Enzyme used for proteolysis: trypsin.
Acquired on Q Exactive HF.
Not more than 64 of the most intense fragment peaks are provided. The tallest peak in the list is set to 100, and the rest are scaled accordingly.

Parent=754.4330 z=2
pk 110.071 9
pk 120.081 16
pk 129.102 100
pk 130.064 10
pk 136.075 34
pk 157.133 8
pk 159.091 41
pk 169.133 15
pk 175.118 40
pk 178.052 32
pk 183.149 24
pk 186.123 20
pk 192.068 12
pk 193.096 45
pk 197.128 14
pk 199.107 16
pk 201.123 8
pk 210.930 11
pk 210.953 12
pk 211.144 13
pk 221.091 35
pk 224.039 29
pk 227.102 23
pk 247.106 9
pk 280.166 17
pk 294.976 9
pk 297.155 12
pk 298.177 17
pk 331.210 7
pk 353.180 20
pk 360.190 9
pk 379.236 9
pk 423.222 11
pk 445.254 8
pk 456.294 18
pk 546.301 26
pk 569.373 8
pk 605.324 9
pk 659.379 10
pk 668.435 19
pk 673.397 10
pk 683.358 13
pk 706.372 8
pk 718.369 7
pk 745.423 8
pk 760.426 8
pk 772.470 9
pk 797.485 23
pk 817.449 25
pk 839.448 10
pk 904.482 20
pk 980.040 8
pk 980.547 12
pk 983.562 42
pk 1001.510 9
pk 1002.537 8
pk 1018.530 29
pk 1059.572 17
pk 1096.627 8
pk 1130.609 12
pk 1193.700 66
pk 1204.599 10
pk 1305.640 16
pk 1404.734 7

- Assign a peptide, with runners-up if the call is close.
  1. EGKPIWEVLPALR (confident, 99%)

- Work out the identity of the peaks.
  1193.70 [y10] | 983.56 [y8] | 159.09 [imm W] | 175.12 [y1] | 797.49 [y7] | 668.44 [y6] | 456.29 [y4] | 297.16 [b3-H2O] | 745.42 [precursor-H2O^2+] | 569.37 [y5]

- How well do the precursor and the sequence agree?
  That is an error of -2.9 ppm, since the calculated m/z is 754.4352.

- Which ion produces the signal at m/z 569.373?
  Identity of m/z 569.373: y5 - the last 5 residues (LPALR), charge 1+.

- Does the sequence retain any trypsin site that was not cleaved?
  The peptide contains none.

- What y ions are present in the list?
  y1, y4, y5, y6, y7, y8 and y10.